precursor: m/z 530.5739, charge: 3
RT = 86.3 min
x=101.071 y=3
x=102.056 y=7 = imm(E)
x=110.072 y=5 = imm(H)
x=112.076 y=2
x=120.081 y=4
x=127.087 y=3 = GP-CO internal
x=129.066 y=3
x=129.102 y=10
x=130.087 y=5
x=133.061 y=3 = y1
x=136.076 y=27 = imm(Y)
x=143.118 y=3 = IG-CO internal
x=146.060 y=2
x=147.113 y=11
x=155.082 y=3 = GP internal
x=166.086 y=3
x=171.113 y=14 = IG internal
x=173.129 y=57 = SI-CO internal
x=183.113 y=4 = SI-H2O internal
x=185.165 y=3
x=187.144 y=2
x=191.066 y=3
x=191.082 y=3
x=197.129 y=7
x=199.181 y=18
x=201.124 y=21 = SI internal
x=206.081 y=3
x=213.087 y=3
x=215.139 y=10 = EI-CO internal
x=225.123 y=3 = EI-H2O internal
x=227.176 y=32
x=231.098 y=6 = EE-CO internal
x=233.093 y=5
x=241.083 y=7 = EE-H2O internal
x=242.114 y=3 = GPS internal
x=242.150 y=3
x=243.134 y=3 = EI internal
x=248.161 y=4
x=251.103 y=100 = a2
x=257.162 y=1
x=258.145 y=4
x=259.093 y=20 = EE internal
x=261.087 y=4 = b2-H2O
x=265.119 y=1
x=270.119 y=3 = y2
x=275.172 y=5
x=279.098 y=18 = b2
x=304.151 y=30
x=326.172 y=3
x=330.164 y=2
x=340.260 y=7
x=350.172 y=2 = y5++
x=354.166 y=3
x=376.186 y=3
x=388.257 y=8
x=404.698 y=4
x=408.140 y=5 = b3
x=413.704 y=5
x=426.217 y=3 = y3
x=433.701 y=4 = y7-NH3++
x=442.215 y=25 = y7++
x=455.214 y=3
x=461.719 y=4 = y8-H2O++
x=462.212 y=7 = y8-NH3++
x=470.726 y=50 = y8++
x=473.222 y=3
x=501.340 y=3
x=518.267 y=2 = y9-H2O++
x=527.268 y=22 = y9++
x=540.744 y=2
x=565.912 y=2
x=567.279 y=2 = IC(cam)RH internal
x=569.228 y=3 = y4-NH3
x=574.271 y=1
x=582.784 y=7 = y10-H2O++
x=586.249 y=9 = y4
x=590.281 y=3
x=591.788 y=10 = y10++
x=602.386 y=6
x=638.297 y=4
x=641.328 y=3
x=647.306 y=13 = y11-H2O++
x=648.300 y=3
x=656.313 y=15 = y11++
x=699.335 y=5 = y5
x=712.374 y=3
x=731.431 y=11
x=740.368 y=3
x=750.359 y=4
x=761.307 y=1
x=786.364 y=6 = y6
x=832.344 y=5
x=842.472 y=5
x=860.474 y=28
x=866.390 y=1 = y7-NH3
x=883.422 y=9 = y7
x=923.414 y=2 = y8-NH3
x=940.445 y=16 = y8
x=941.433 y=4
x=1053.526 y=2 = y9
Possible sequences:
1. DYEEIGPSIC(cam)RHN | confident
Modified residues: carbamidomethylation on C10
Calculated mass: 1588.6940 Da
Precursor mass error: +3.7 ppm
Intensity explained: 64%
Cleavages seen: 11 of 12
Protein match: Actin-related protein 3 (ACTR3, P61158)
Observed mass: 1588.700 Da
Residues whose order the peaks leave open: D1-Y2

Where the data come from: Biological source: Homo sapiens. Dissociation method: HCD.